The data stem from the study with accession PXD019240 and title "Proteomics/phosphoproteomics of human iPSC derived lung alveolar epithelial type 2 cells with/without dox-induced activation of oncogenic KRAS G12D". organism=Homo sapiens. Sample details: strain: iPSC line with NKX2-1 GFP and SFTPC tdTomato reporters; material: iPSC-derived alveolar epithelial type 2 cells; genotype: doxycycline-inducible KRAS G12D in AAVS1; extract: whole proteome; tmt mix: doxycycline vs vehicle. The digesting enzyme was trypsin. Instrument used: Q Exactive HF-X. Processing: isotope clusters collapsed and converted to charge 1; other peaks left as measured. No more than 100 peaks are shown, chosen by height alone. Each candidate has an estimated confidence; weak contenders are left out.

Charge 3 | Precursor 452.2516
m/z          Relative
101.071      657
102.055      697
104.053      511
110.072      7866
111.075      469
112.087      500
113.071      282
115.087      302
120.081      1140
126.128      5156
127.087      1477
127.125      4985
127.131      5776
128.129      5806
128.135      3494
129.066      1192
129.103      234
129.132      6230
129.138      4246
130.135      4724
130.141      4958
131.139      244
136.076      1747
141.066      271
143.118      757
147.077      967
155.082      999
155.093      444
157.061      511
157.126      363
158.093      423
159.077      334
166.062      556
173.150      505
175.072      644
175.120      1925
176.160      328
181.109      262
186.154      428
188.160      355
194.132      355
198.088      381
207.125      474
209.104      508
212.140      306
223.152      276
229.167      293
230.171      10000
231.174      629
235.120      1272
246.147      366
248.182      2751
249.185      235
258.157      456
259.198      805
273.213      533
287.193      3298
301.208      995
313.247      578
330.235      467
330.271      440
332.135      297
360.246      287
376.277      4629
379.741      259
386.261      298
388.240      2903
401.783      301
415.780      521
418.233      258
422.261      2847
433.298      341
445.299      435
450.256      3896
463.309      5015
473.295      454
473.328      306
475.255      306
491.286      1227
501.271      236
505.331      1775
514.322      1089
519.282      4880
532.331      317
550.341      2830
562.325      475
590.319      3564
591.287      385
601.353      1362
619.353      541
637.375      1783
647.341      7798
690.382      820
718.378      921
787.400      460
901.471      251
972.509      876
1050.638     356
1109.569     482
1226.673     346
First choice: (tmt)-ASMAGASSSK(tmt), 99%
Modifications: a TMT 6/10/11-plex tag on the N-terminus and a TMT 6/10/11-plex tag on K10
Formula: C50[13C]8H101N13[15N]2O19S
Intensity explained: 63%
Bonds covered: 9 of 9
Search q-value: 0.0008
Protein match: Treacle protein (TCOF1, Q13428)
Protein positions: 1035-1044
Species: Homo sapiens
Interpreted peaks: 104.053 = Imm-M, 126.128 = reporter ion, 127.125 = reporter ion, 127.131 = reporter ion, 128.129 = reporter ion, 128.135 = reporter ion, 129.132 = reporter ion, 129.138 = reporter ion, 130.135 = reporter ion, 130.141 = reporter ion, 131.139 = reporter ion, 223.152 = y2-H2O^2+, 230.171 = whole tag, 231.174 = whole tag isotope, 273.213 = a1, 301.208 = b1, 360.246 = a2, 376.277 = y1, 388.240 = b2, 445.299 = y2-H2O, 463.309 = y2, 475.255 = y8-H2O^2+, 491.286 = a3, 501.271 = b3-H2O, 519.282 = b3, 532.331 = y3-H2O, 550.341 = y3, 562.325 = a4, 590.319 = b4, 637.375 = y4, 647.341 = b5, 690.382 = a6, 718.378 = b6, 787.400 = b7-H2O